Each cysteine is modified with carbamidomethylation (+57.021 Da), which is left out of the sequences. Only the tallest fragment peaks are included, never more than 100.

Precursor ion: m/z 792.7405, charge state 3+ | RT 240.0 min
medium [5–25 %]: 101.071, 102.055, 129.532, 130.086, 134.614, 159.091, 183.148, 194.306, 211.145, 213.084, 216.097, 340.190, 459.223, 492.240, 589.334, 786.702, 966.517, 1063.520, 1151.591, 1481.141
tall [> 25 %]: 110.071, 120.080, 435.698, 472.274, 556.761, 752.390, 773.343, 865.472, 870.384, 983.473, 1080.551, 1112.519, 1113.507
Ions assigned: {"immonium E": 102.06, "y1-NH3": 130.09, "internal-PL-CO": 183.15, "internal-PL": 211.15, "internal-DP": 213.08, "internal-NT": 216.10, "b8^2+": 435.70, "b9^2+": 492.24, "b10^2+": 556.76, "y5": 589.33, "y6": 752.39, "b7": 773.34, "y7": 865.47, "b8": 870.38, "y8": 966.52, "b9": 983.47, "y9-NH3": 1063.52, "y9": 1080.55, "b10": 1112.52, "y10": 1151.59}
Putative peptide: SAVRDEDPLELANTLYNNTIK
Confidence: almost certain
Other contenders: none found
Modified residues: none | Calculated monoisotopic mass: 2375.1969 Da | Explained intensity: 70% | Protein: Deoxyribonuclease TATDN1 (TATDN1, Q6P1N9) | Organism: Homo sapiens | Neutral mass: 2375.200 Da | Order not shown by the fragments: S1-D7, N17-K21

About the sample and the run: Organism: Homo sapiens. Conditions of this sample: fraction: 10. Fragmentation type: HCD.